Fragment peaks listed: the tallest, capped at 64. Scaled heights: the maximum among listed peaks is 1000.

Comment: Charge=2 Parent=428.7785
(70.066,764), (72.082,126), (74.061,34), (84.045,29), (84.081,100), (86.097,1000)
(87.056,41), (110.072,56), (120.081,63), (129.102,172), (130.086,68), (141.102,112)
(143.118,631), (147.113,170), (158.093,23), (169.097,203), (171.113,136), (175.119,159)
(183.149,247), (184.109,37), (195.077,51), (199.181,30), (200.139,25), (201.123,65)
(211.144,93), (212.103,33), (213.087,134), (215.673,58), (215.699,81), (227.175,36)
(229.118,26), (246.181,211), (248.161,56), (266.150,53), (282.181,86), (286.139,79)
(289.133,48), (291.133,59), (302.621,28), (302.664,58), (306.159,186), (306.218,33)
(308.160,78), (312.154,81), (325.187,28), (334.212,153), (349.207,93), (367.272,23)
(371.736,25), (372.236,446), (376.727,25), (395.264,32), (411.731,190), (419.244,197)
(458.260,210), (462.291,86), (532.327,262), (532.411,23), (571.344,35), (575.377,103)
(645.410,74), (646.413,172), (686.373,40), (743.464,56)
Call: LPAILTTK, 99%
Mods: none; Chemical formula: C40H73N9O11; Error: -0.6 ppm; Intensity explained: 51%; Bond coverage: 7 of 7; Residues the ladder does not order: none
Peak annotations: immonium P at 70.07 | immonium T at 74.06 | immonium K-17 at 84.08 | immonium L/I at 86.10 | y1-18 at 129.10 | y1-17 at 130.09 | int(PA-28) at 141.10 | y1 at 147.11 | int(PA) at 169.10 | a2 at 183.15 | int(IL-28) at 199.18 | b2 at 211.14 | int(IL) at 227.18 | y2 at 248.16 | b3 at 282.18 | y3 at 349.21 | a4 at 367.27 | y7^2 at 372.24 | b4 at 395.26 | y4 at 462.29 | y5 at 575.38 | y6 at 646.41 | y7 at 743.46
Probable co-eluting peptide: NPILIMR (2+, m/z 428.76): y1 at 175.12 | b2 at 212.10 | y2 at 306.16 | b3 at 325.19 | y3 at 419.24 | y4 at 532.33 | y5 at 645.41

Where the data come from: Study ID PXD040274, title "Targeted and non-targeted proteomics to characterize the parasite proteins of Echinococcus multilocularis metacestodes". The analysed material came from Echinococcus multilocularis. Conditions of this sample: material: metacestode vesicle tissue; method: nanoLC C18, Q Exactive, data-dependent label-free. Proteolytic enzyme: trypsin. Fragmentation = HCD.